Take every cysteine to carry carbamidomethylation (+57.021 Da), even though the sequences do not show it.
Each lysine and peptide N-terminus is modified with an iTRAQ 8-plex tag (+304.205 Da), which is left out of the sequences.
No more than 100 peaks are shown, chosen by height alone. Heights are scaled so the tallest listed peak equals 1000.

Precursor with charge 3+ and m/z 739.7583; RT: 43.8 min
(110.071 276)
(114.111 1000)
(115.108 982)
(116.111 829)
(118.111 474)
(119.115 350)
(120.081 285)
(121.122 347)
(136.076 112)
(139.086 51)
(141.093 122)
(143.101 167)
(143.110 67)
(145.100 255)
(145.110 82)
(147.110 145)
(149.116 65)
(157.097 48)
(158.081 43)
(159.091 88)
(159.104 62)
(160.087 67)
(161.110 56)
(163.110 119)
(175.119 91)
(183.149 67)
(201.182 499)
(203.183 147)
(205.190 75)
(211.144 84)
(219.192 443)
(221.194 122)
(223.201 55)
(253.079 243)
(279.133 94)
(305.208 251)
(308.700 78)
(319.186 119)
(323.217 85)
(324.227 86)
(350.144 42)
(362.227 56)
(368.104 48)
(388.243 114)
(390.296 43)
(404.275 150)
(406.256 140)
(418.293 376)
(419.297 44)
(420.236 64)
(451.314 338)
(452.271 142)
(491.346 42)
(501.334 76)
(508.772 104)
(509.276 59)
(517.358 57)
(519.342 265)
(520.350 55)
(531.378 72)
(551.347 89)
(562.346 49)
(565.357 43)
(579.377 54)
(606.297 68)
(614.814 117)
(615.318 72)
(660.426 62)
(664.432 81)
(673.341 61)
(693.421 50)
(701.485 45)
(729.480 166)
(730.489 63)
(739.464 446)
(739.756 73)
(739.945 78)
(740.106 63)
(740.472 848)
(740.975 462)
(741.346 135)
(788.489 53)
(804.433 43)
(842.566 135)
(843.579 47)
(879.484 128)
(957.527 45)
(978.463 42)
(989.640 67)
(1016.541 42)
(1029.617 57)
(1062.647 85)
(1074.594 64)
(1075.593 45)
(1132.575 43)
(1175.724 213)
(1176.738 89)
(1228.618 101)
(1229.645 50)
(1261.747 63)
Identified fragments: [(451.31, "y1"), (579.38, "y2"), (693.42, "y3"), (879.48, "y5"), (1016.54, "y6"), (508.77, "y6^2"), (1228.62, "y8"), (614.81, "y8^2"), (406.26, "b1"), (519.34, "b2"), (729.48, "b4"), (842.57, "b5"), (989.64, "b6"), (562.35, "y2-NH3"), (606.30, "y8-NH3^2"), (501.33, "b2-H2O"), (491.35, "a2"), (701.49, "a4"), (739.76, "prec^3"), (324.23, "internal LPI"), (350.14, "internal PDH"), (110.07, "imm H"), (114.11, "reporter"), (115.11, "reporter"), (116.11, "reporter"), (118.11, "reporter"), (119.12, "reporter"), (121.12, "reporter"), (509.28, "y6^2 13C"), (520.35, "b2 13C"), (615.32, "y8^2 13C"), (730.49, "b4 13C")]
Proposed peptides:
#1 TLPILFPDHGENQK (99%)
Mass error: +5.2 ppm; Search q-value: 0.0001; Protein match: SID-1-like protein (E0A230); Measured neutral mass: 2216.253 Da; Specificity: one end was not made by the enzyme; Order taken from the database: P3-I4, P7-D8, G10-E11

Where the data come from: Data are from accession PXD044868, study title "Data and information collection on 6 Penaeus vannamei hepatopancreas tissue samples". The biological source of the sample is Penaeus vannamei. Experimental condition: material: hepatopancreas; treatment: white spot syndrome virus infection; time: 12 h post infection. Digestion of the proteins employed trypsin. Instrument of acquisition: Q Exactive HF.